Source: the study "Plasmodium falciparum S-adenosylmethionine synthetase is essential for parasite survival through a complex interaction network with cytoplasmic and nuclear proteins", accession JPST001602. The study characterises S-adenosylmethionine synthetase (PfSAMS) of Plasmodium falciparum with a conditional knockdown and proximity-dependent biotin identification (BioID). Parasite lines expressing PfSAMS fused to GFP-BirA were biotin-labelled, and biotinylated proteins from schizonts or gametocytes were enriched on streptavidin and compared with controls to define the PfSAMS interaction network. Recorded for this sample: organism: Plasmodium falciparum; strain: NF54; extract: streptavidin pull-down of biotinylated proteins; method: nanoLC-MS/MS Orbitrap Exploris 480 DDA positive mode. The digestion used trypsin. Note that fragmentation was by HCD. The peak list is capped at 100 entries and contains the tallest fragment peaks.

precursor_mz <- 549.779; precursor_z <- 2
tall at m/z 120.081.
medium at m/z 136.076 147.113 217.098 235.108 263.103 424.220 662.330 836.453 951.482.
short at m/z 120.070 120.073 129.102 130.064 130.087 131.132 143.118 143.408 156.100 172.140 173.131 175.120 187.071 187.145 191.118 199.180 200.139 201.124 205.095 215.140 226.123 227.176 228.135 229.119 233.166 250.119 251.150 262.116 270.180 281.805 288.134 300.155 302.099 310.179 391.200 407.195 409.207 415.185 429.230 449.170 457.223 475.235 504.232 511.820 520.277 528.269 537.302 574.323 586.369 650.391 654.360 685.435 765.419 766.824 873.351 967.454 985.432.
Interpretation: FDADLINYK
Estimated confidence: 99%
Could also be: nothing close
PTMs: none; Matched intensity: 75%; Bond coverage: 8 of 8
Peak annotations: 120.08 -> Imm-F, 129.10 -> y(1)-H2O+, 130.09 -> y(1)-NH3+, 136.08 -> Imm-Y, 147.11 -> y(1)+, 187.07 -> int DA, 199.18 -> int LI-CO, 200.14 -> int IN-CO, 201.12 -> int DL-CO, 227.18 -> int LI, 228.14 -> int IN, 229.12 -> int DL, 235.11 -> a(2)+, 263.10 -> b(2)+, 300.16 -> int ADL, 302.10 -> int DAD, 310.18 -> y(2)+, 391.20 -> int INY, 407.20 -> y(3)-NH3+, 415.19 -> int DADL, 424.22 -> y(3)+, 449.17 -> b(4)+, 520.28 -> y(4)-NH3+, 537.30 -> y(4)+, 650.39 -> y(5)+, 765.42 -> y(6)+, 836.45 -> y(7)+, 951.48 -> y(8)+